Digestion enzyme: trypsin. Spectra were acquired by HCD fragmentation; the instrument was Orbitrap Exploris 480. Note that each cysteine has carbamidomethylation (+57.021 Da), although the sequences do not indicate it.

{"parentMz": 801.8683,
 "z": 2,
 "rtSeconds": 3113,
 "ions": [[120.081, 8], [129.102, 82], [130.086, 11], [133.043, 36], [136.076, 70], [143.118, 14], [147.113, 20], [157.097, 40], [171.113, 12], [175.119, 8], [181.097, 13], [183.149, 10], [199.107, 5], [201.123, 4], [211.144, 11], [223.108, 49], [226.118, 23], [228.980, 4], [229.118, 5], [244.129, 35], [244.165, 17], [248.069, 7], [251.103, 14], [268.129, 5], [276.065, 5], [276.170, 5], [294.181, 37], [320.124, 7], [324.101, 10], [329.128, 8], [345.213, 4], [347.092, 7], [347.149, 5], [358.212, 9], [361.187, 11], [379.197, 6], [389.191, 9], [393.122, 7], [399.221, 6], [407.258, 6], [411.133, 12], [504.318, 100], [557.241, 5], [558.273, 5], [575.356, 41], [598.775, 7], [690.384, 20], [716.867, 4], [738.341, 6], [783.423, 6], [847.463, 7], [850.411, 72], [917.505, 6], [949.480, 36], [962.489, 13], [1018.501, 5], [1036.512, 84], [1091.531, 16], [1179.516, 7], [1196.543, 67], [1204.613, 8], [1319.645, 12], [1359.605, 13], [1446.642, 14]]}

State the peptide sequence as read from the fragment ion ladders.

The 2+ precursor ion, m/z 801.8683, has neutral mass 1601.722 Da.

Starting from water plus a proton (19.018), the y series reads from the C-terminus:
y1 147.113: +128.095 = K
y2 294.181: +147.068 = F
y4 504.318: +210.137 = a gap (could be L/I + P, in either order)
y5 575.356: +71.038 = A
y6 690.384: +115.028 = D
y7 850.411: +160.027 = C(+57.02)
y8 949.480: +99.069 = V
y9 1036.512: +87.032 = S
y10 1196.543: +160.031 = C(+57.02)
y11 1359.605: +163.062 = Y
y12 1446.642: +87.037 = S
The gap from the last y ion to the whole peptide (MH+) is 156.09, which corresponds to a gap (could be R, or G + V, in either order)

b series, reading in from the N-terminus, initial value a proton (1.007):
b(n) 157.097: +156.090 = a gap (could be R, or G + V, in either order)
b(n) 244.129: +87.032 = S

The steps fix [156.090]SYCSVCDA[210.137]FK, where a mass stands for residues that they leave open.

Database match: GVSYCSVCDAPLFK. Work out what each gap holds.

- GV: calculated 156.090, observed 156.090
- PL: calculated 210.137, observed 210.137
Total: 1601.722 Da calculated, 1601.722 Da from the precursor.

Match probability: 99%
Fragment ions: 147.113 = y1; 294.181 = y2; 504.318 = y4; 575.356 = y5; 690.384 = y6; 850.411 = y7; 949.480 = y8; 1036.512 = y9; 1196.543 = y10; 598.775 = y10(2+); 1359.605 = y11; 1446.642 = y12; 157.097 = b2; 244.129 = b3; 130.086 = y1-NH3; 276.170 = y2-H2O; 1018.501 = y9-H2O; 1179.516 = y10-NH3; 226.118 = b3-H2O; 129.102 = a2; 183.149 = int. PL-CO; 211.144 = int. PL; 223.108 = int. SY-CO; 248.069 = int. CS; 251.103 = int. SY; 276.065 = int. CD; 324.101 = int. YC; 358.212 = int. PLF; 393.122 = int. SYC-H2O; 411.133 = int. SYC; 120.081 = F immonium; 133.043 = C(cam) immonium; 136.076 = Y immonium